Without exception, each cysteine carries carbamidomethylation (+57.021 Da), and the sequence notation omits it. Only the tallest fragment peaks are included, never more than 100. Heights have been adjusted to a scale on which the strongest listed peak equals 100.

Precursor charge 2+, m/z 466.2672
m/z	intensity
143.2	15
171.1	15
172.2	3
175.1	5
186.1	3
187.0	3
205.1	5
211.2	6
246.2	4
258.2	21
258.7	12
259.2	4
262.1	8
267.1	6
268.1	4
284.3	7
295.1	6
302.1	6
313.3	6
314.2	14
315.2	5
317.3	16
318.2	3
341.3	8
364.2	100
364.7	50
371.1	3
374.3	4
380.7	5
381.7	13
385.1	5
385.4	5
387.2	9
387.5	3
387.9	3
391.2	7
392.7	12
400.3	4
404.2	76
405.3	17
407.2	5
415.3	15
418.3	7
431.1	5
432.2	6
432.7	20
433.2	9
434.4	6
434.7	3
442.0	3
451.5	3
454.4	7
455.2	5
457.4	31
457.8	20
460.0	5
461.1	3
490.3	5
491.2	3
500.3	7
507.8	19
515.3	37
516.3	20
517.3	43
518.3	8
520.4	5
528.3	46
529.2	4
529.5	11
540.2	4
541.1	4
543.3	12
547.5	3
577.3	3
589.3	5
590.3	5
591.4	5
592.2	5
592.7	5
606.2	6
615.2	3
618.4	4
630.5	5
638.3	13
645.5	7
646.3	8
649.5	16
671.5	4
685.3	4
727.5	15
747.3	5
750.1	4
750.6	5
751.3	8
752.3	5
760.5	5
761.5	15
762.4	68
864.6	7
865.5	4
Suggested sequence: FGPLLSAAR
Reliability: 99%
PTMs: none
Chemical formula: C43H70N12O11
Monoisotopic mass: 930.5287 Da
Error: -9.5 ppm
Cleavages seen: 8 of 8
From protein: Bromo domain-containing protein (AB1Y20_006605, A0AB34J0A4)
Position in protein: 237-245
Assignments:
| m/z | ion |
|---|---|
| 175.1 | y1+ |
| 246.2 | y2+ |
| 317.3 | y3+ |
| 404.2 | y4+ |
| 517.3 | y5+ |
| 630.5 | y6+ |
| 727.5 | y7+ |
| 364.2 | y7++ |
| 392.7 | y8++ |
| 205.1 | b2+ |
| 302.1 | b3+ |
| 415.3 | b4+ |
| 528.3 | b5+ |
| 387.2 | y4-NH3+ |
| 457.4 | p-H2O++ |
| 405.3 | y4+ iso1 |
| 518.3 | y5+ iso1 |
| 529.2 | b5+ iso1 |

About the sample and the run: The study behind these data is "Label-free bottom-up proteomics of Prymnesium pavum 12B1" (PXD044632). Organism: Prymnesium parvum. Sample details: strain: 12B1; material: lyophilized cell pellet; extract: tryptic peptides (urea/SDS lysate). Enzymatic digestion was performed using trypsin. Acquisition: CID on Orbitrap Fusion. Expect fragment mass errors of up to 0.5 m/z.